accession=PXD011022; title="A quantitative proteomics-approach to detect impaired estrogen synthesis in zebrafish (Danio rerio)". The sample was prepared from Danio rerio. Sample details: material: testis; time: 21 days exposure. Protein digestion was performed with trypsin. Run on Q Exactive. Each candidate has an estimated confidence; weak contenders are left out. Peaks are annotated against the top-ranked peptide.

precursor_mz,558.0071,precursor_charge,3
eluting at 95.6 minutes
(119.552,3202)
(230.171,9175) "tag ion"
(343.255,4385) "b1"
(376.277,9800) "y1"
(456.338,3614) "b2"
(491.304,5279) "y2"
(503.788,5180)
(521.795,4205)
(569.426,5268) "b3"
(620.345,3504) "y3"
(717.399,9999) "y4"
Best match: (+229.16)-LIILC(+57.02)LPEDK(+229.16), probability 99%
Formula: C71[13C]8H136N14[15N]2O20S | Calculated monoisotopic mass: 1671.0047 Da | Mass error: -3.1 ppm | Share of listed intensity explained: 80% | Bond coverage: 7 of 9 | Protein's organism: Danio rerio